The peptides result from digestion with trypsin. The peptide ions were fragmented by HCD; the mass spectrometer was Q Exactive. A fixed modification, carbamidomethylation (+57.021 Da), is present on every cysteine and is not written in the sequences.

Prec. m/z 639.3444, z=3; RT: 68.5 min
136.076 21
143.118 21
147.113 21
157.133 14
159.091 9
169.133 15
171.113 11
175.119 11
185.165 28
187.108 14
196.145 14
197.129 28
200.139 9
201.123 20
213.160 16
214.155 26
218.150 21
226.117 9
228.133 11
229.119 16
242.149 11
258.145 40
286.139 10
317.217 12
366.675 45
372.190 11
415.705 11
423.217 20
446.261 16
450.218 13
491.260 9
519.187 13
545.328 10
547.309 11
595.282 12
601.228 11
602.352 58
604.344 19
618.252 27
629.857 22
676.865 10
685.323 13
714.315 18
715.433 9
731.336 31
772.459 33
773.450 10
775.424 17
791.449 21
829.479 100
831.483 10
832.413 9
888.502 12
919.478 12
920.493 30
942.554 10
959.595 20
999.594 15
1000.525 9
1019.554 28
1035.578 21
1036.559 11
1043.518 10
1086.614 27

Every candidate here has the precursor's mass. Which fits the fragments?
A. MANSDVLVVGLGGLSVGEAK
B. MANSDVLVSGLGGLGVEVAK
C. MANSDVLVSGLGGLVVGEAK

Selected: B, MANSDVLVSGLGGLGVEVAK.

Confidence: high
Peak assignments:
147.11: y1
218.15: y2
317.22: y3
446.26: y4
545.33: y5
602.35: y6
715.43: y7
772.46: y8
829.48: y9
942.55: y10
999.59: y11
1086.61: y12
519.19: b5
618.25: b6
731.34: b7
200.14: y2-H2O
201.12: y2-NH3
791.45: y17-H2O++
601.23: b6-NH3
714.32: b7-NH3
228.13: GLG internal
258.15: SGL internal
286.14: GVE internal
Probable second peptide in the scan: QIFLDIASELK/2 at m/z 638.86, with b2 242.15, y5 547.31, y7 775.42, y8 888.50, y9 1035.58